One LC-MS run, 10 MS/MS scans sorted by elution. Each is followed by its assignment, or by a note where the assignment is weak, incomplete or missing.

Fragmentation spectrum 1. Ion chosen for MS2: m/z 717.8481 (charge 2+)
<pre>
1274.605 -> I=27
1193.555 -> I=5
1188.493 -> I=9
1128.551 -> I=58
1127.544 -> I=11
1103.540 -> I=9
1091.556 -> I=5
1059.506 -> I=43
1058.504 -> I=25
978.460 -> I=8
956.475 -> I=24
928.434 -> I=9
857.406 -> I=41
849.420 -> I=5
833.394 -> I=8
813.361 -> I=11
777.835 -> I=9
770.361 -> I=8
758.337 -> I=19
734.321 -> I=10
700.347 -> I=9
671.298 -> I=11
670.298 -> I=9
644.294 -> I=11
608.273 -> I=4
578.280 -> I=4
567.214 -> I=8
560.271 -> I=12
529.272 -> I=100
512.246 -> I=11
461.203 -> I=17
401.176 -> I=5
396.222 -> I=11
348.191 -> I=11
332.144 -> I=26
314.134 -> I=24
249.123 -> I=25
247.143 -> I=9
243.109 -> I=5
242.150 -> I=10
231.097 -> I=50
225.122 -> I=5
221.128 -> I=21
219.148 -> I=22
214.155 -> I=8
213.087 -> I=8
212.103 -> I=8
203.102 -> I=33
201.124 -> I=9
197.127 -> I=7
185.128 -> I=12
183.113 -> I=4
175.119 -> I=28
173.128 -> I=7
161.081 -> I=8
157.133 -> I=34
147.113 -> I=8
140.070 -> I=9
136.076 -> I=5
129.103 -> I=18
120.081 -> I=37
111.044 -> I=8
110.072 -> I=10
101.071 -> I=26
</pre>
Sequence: unidentified

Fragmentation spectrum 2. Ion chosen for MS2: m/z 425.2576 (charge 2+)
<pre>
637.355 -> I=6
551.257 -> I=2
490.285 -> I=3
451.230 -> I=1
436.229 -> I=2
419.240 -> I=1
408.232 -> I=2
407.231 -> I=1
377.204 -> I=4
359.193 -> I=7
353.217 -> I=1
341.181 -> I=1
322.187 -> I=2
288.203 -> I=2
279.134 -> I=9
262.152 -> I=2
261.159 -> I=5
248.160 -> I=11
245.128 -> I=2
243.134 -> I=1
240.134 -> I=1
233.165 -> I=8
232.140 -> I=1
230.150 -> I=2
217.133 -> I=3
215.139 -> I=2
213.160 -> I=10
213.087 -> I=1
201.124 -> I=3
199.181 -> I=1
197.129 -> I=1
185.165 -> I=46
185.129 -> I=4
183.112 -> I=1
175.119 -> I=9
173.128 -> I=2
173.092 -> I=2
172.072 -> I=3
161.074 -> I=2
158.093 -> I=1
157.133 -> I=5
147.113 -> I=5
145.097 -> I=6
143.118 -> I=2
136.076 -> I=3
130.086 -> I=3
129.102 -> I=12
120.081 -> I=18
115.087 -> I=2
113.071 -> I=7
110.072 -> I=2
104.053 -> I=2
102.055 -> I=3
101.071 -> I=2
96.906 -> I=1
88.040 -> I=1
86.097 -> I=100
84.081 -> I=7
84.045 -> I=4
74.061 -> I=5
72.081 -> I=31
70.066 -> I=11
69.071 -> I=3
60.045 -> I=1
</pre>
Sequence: no confident match

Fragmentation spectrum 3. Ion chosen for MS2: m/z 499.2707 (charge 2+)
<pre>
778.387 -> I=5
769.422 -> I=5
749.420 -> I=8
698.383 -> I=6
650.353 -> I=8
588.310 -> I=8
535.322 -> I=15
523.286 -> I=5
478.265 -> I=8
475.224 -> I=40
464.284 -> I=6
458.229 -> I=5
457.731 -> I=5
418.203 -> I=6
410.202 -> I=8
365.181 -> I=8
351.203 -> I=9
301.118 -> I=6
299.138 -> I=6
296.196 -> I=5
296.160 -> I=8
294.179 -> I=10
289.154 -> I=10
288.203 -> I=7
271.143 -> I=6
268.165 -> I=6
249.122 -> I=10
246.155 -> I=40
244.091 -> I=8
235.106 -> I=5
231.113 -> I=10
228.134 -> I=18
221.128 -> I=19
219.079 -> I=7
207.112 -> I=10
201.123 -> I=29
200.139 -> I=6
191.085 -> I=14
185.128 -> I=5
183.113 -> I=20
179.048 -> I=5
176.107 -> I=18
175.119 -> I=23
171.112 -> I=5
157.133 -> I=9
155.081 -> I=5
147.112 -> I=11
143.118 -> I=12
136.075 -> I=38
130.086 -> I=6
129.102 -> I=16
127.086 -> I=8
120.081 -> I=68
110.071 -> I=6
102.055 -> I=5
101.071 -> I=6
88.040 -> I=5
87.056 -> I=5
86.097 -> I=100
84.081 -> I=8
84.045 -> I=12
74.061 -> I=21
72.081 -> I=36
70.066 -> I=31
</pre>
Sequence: FTVINEFK - 50%
Matched peaks:
m/z 72.081: V immonium
m/z 74.061: T immonium
m/z 84.045: E-H2O immonium
m/z 84.081: K-NH3 immonium
m/z 86.097: L/I immonium
m/z 87.056: N immonium
m/z 102.055: E immonium
m/z 120.081: F immonium
m/z 129.102: y1-H2O
m/z 130.086: y1-NH3
m/z 147.112: y1
m/z 221.128: a2
m/z 231.113: b2-H2O
m/z 249.122: b2
m/z 294.179: y2
m/z 650.353: y5
m/z 749.420: y6

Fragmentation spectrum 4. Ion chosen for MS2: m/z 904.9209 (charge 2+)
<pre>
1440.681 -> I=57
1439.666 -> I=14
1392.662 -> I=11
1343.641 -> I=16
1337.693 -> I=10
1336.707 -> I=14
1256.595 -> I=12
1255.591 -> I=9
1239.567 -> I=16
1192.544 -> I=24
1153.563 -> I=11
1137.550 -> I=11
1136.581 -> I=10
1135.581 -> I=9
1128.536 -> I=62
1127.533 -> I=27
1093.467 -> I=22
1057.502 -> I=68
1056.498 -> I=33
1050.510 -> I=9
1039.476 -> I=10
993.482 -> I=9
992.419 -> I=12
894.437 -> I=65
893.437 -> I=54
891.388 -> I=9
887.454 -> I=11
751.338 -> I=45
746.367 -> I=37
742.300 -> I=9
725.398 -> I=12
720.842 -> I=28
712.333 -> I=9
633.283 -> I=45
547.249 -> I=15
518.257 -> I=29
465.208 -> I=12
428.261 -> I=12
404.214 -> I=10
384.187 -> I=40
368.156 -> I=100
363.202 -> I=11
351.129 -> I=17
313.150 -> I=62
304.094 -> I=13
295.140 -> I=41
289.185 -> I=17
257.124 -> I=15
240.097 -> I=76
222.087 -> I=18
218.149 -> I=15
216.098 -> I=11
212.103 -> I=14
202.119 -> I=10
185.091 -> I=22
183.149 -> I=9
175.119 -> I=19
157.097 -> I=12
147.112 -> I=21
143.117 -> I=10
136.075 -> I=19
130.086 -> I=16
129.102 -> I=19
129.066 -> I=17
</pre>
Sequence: GMDISIVTTANTDEEGR - 70%
Matched peaks:
m/z 175.119: y1
m/z 304.094: b3
m/z 547.249: y10++
m/z 891.388: y8
m/z 992.419: y9
m/z 1093.467: y10
m/z 1192.544: y11
m/z 1392.662: y13

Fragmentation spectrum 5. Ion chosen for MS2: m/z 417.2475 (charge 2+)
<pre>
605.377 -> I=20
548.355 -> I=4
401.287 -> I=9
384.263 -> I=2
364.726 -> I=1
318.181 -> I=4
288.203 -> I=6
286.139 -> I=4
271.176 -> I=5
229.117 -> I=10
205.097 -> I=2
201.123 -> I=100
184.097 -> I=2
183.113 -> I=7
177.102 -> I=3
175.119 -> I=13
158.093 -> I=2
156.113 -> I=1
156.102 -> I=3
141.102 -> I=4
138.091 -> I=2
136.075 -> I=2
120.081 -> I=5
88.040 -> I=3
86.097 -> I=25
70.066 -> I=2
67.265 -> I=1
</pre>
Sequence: TSPFLIR - 70%
Matched peaks:
m/z 70.066: P immonium
m/z 86.097: L/I immonium
m/z 120.081: F immonium
m/z 158.093: y1-NH3
m/z 175.119: y1
m/z 271.176: y2-NH3
m/z 286.139: b3
m/z 288.203: y2
m/z 384.263: y3-NH3
m/z 401.287: y3
m/z 548.355: y4

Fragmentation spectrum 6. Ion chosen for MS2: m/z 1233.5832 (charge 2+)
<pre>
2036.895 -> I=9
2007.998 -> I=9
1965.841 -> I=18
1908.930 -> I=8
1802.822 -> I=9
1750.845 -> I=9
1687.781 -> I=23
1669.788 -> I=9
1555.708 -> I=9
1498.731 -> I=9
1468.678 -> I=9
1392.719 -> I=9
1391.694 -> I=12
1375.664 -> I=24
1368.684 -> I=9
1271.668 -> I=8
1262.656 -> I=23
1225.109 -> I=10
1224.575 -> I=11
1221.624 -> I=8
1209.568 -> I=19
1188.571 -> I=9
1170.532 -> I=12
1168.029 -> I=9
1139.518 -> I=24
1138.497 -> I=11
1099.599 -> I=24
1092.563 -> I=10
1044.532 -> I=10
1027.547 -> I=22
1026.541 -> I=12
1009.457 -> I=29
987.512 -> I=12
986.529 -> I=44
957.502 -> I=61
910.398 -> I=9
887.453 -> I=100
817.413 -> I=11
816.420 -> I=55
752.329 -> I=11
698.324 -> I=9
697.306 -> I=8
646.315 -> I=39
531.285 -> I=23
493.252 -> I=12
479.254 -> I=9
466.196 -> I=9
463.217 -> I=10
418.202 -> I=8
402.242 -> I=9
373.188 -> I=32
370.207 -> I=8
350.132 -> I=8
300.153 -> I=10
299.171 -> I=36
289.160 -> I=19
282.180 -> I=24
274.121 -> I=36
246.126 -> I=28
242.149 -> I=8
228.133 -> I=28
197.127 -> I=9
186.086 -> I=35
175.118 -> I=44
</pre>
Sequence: unknown

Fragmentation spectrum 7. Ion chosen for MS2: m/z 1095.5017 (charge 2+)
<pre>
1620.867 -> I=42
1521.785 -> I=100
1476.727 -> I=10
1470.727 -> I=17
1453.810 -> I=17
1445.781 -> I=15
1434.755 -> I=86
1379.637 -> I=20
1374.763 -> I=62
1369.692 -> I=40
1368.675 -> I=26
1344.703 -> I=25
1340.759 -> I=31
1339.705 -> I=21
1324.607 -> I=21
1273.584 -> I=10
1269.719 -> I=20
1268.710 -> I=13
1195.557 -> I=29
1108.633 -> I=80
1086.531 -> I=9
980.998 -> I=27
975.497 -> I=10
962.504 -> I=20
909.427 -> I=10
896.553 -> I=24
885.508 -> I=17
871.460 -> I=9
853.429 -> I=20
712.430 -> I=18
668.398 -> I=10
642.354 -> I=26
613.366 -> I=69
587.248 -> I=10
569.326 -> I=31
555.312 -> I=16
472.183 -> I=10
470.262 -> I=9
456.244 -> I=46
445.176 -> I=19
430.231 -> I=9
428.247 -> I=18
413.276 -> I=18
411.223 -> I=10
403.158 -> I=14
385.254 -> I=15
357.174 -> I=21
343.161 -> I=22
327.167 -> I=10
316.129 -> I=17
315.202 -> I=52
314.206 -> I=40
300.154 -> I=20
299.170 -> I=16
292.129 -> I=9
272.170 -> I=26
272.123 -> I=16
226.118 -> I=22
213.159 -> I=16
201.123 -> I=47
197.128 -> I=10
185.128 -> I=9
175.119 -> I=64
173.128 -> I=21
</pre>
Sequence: GSFFEANLEGVDLTDSFADR - 40%
Matched peaks:
m/z 175.119: y1
m/z 292.129: b3
m/z 1195.557: y11
m/z 1324.607: y12
m/z 1379.637: b13

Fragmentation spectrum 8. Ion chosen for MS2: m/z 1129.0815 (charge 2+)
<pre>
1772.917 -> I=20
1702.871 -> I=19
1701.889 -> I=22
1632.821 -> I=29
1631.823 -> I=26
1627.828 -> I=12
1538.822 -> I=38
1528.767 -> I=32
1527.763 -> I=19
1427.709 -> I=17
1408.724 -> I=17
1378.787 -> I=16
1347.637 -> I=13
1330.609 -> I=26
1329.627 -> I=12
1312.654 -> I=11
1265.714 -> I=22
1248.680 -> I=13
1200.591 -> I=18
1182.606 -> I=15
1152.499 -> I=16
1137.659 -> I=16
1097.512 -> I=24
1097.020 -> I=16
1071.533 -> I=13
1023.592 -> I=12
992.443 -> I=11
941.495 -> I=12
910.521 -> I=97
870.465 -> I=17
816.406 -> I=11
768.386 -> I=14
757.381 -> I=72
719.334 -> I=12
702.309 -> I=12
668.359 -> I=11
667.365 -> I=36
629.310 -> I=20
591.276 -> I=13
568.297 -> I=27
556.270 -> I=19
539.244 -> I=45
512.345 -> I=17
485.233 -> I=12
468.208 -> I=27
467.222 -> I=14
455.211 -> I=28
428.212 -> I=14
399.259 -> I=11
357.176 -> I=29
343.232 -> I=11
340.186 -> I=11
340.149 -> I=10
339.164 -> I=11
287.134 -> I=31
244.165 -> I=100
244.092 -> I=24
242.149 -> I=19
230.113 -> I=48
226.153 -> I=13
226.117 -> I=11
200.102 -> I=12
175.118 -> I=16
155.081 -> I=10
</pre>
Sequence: no reliable match

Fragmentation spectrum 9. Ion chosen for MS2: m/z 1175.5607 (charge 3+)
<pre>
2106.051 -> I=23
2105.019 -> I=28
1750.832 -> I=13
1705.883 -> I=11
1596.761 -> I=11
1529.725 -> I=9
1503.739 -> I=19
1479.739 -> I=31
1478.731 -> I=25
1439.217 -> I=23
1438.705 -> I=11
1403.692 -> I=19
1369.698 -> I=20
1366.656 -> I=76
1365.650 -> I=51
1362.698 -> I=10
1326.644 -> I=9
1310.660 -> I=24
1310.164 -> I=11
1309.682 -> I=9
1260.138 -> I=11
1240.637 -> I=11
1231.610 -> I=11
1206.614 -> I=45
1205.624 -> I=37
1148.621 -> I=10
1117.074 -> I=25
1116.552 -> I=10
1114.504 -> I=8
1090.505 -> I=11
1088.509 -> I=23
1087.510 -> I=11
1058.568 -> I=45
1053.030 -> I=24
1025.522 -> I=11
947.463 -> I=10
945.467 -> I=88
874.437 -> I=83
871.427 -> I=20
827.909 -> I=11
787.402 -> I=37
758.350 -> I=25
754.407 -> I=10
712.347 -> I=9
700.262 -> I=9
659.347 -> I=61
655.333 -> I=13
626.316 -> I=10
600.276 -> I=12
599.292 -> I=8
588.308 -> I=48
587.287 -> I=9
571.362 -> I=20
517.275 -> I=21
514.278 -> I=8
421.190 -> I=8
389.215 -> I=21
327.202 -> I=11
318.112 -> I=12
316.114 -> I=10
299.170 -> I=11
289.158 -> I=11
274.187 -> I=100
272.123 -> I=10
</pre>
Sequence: unidentified

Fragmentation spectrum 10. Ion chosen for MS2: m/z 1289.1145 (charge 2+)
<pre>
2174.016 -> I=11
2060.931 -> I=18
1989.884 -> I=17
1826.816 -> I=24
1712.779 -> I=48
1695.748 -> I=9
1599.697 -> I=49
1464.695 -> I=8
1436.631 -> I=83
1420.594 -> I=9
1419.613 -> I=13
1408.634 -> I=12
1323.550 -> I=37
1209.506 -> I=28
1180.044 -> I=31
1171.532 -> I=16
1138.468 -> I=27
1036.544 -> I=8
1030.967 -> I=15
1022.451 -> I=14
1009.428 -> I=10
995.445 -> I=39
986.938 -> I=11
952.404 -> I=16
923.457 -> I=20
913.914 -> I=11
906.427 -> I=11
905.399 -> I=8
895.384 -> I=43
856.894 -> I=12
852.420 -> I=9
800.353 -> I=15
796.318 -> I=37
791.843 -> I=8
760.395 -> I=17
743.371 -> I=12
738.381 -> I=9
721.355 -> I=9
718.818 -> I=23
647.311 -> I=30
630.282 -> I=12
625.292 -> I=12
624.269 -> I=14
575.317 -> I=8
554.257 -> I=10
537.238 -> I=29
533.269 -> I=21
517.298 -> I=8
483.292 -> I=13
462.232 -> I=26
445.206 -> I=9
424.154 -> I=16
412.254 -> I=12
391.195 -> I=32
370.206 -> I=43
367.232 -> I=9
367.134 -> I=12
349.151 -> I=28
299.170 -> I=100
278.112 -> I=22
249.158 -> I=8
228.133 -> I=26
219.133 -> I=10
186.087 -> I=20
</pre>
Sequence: no confident match

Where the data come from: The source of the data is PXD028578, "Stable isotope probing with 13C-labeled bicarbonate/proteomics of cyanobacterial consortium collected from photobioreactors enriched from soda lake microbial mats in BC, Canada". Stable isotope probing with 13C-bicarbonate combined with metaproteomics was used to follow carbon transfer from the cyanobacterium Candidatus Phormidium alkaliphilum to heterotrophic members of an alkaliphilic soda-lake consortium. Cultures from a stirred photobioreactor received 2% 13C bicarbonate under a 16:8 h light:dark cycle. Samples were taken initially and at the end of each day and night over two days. Cell pellets lysed in SDT buffer with bead beating and heating; FASP tryptic digestion; nanoLC on 50 cm PepMap C18 column, 260 min gradient, Q Exactive Plus Orbitrap; 13C/12C of peptides by Calis-p. Experimental condition: organism: cyanobacterial consortium (Candidatus Phormidium alkaliphilum with heterotrophic bacteria); material: cell pellet; treatment: 13C-bicarbonate (2% 13C); setting: stirred photobioreactor, 16:8 h light:dark. enzyme=trypsin. MS/MS fragmentation: HCD.